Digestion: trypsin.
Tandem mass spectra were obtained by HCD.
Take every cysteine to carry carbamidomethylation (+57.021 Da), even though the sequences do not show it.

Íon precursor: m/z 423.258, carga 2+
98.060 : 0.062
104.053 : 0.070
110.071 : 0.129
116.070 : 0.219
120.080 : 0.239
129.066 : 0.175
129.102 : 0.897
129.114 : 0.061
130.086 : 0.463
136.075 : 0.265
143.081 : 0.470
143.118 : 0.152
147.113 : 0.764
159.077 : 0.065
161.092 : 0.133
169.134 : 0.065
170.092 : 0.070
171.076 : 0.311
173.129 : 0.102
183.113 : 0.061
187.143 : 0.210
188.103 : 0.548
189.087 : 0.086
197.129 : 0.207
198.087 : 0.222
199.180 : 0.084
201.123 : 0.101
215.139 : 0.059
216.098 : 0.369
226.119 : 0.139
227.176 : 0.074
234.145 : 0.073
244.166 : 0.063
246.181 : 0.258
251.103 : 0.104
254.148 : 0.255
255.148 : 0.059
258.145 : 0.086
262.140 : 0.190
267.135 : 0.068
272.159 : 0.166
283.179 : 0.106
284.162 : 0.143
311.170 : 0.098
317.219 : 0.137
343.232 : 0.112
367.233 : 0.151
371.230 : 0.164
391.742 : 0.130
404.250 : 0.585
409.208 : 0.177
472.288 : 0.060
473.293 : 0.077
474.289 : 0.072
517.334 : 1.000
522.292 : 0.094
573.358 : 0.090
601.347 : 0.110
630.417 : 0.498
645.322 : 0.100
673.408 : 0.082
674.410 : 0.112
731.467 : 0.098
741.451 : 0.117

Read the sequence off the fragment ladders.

The precursor m/z of 423.258 at charge 2+ translates to a neutral mass of 844.501 Da.

The y ions, taken from the C-terminus, build up from water plus a proton (19.018):
y1 147.113: +128.095 = K
y2 246.181: +99.068 = V
y3 317.219: +71.038 = A
y4 404.250: +87.031 = S
y5 517.334: +113.084 = L/I
y6 630.417: +113.083 = L/I
y7 731.467: +101.050 = T
From the final y ion to the full peptide (MH+): 114.04 = N

Peptide match NTILSAVK; calc. mass 844.502 Da. The ladders do not distinguish L from I.

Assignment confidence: 0.99
Peak identities: 129.102 y1-H2O, 130.086 y1-NH3, 147.113 y1, 159.077 int. SA, 173.129 int. LS-CO, 183.113 int. LS-H2O, 187.143 int. TI-CO, 188.103 a2, 197.129 int. TI-H2O, 198.087 b2-H2O, 199.180 int. IL-CO, 201.123 int. LS, 215.139 int. TI, 216.098 b2, 227.176 int. IL, 246.181 y2, 254.148 int. LSA-H2O, 258.145 int. SAV, 272.159 int. LSA, 311.170 b3-H2O, 317.219 y3, 371.230 int. LSAV, 404.250 y4, 517.334 y5, 630.417 y6, 731.467 y7